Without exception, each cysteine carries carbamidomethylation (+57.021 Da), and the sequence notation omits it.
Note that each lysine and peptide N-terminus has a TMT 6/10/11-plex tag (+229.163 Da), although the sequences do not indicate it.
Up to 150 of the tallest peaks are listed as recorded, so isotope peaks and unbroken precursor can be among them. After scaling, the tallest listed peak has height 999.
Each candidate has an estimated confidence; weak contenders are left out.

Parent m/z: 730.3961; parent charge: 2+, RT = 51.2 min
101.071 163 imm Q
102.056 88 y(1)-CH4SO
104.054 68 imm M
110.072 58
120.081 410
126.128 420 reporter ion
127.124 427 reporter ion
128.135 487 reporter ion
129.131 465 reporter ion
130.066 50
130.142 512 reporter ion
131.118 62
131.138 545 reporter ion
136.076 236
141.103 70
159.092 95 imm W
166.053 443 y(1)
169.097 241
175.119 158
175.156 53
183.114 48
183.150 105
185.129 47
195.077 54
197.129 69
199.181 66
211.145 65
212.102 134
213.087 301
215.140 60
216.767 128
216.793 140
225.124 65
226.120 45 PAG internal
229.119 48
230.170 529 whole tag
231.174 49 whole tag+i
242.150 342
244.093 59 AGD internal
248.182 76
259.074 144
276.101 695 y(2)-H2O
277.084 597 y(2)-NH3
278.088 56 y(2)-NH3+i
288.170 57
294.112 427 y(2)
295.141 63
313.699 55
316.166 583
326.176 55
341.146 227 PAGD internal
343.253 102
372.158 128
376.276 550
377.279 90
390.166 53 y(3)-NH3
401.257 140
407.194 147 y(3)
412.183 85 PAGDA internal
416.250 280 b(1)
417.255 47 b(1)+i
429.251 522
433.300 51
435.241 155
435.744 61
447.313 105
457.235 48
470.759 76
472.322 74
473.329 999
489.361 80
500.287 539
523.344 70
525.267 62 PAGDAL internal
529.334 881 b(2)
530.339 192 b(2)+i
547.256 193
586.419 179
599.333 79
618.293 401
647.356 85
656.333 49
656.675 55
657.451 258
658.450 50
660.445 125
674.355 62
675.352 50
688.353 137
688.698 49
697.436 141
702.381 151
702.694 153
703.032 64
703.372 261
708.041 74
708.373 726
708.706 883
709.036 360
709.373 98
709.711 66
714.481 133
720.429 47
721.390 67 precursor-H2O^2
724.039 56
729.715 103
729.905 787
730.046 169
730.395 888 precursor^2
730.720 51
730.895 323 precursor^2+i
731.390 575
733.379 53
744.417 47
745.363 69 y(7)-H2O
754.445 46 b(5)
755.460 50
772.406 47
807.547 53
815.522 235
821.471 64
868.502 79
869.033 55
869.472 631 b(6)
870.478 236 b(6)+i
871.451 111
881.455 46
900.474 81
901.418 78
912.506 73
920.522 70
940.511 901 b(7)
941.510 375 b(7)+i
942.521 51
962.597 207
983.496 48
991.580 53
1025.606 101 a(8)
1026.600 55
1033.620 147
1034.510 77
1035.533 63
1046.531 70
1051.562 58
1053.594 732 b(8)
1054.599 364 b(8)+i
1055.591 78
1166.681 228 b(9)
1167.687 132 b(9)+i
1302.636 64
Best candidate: WLPAGDALLQM[Oxidation] 0.99
Chemical formula: C64[13C]4H107N14[15N]O18S
Precursor mass error: +2.2 ppm
Bond coverage: 8 of 10
Protein match: Elongation factor 2 (Eef2, P05197)
Protein positions: 343-353
Neutral mass: 1458.778 Da
Order taken from the database: P3-G5

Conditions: Sample species: Rattus norvegicus. Adenohypophysis lysed in 8 M urea, reduced, alkylated, trypsin digested, TMT labelled, high-pH reverse-phase fractionated, IMAC phosphopeptide enrichment; EASY-nLC 1200 nanoLC coupled to Q Exactive HF-X, DDA, MaxQuant. Conditions of this sample: material: adenohypophysis; multiplexed conditions: negative control and GnRH (gonadorelin) treated. The protease here was trypsin. How were the ions fragmented? By HCD.